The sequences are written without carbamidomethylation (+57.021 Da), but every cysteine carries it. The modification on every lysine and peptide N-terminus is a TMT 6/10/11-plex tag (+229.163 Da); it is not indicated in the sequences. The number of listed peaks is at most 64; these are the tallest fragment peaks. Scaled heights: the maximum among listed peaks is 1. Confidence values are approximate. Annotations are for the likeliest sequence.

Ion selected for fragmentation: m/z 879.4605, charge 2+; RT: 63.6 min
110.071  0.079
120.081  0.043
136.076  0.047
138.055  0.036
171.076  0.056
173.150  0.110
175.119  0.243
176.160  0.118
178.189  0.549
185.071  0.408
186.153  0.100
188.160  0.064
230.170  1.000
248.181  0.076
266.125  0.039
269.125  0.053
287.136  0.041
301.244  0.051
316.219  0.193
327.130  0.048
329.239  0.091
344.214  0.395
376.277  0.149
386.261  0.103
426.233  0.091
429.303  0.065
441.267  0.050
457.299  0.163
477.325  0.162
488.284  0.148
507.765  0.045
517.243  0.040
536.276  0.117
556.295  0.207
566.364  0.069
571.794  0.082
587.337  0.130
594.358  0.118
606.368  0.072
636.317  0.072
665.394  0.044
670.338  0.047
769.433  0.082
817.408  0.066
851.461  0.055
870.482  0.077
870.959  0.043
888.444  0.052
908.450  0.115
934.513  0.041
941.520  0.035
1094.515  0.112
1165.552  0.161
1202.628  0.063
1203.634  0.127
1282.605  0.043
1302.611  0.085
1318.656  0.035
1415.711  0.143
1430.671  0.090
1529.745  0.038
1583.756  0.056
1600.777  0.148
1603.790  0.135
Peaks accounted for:
m/z 376.277: y1 +K
m/z 477.325: y2 +T
m/z 606.368: y3 +E
m/z 769.433: y4 +Y
m/z 870.482: y5 +T
m/z 941.520: y6 +A
m/z 1202.628: y9 +GGF
m/z 344.214: b1 +N
m/z 441.267: b2 +P
m/z 556.295: b3 +D
m/z 670.338: b5 +GG
m/z 817.408: b6 +F
m/z 888.444: b7 +A
m/z 316.219: a1
m/z 327.130: int(PDGG)
m/z 120.081: imm(F)
m/z 136.076: imm(Y)
m/z 230.170: cleaved tag
ID: NPDGGFATYETK
Certainty: secure, 99%
Precursor mass error: +1.5 ppm | Bond coverage: 10 of 11 | Protein match: Lanosterol synthase (LSS, P48449) | Protein positions: 495-506 | Organism: Homo sapiens

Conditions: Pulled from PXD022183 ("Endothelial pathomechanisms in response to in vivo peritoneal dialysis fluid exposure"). Sample organism: Homo sapiens. Enzymatic digestion was performed using trypsin. Spectra from Q Exactive, fragmentation method HCD.